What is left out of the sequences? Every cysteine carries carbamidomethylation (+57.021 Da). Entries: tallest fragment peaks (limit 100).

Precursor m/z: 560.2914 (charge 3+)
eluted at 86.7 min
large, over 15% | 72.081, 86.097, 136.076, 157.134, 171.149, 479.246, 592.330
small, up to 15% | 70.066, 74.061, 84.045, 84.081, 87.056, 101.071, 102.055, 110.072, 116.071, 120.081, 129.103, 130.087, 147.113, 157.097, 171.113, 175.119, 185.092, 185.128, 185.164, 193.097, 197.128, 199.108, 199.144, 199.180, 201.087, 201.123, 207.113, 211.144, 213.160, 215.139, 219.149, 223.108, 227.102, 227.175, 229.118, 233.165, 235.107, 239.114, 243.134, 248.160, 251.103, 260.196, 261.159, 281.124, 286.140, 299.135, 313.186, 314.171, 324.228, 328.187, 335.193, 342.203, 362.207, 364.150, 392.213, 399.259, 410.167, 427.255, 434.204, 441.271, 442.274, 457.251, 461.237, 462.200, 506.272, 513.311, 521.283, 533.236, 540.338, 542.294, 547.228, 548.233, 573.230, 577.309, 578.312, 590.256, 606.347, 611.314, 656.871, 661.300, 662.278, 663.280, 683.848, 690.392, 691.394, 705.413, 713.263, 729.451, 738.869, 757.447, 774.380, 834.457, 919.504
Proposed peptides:
- AIQPSNYAELLSGSTK - 0.99
Elemental formula: C73H119N19O26
Share of listed intensity explained: 65%
Bonds covered: 12 of 15
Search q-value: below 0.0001
Neutral mass: 1677.852 Da
Peaks accounted for:
imm P: 70.07
y1(2+): 74.06
imm E-H2O: 84.05
imm K-NH3: 84.08
imm L/I: 86.10
imm N: 87.06
imm Q: 101.07
imm E: 102.06
y2-NH3(2+): 116.07
y1-H2O: 129.10
y1-NH3: 130.09
imm Y: 136.08
y1: 147.11
int(PS-CO): 157.10
a2: 157.13
int(PS): 185.09
b2: 185.13
int(LL-CO): 199.18
int(AE): 201.09
int(LS): 201.12
int(YA-CO): 207.11
int(EL-CO): 215.14
int(LL): 227.18
int(YA): 235.11
int(EL): 243.13
y2: 248.16
int(PSN-H2O): 281.12
int(PSN): 299.14
b3: 313.19
int(AEL): 314.17
y3: 335.19
int(YAE): 364.15
y4: 392.21
int(AELL): 427.26
y5-H2O: 461.24
int(PSNY): 462.20
y5: 479.25
int(PSNYA): 533.24
y6: 592.33
b6: 611.31
int(PSNYAE): 662.28
y13(2+): 683.85
y7: 705.41
y14-H2O(2+): 738.87
b7: 774.38
y8: 834.46

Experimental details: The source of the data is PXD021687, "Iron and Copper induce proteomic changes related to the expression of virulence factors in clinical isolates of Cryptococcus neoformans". Taxonomy: Cryptococcus neoformans VNI. Sample details: strain: clinical isolate 2807 (VNI); material: cytoplasmic protein extract of yeast cells; medium: minimal medium. enzyme=trypsin. The mass spectrometer was Q Exactive HF.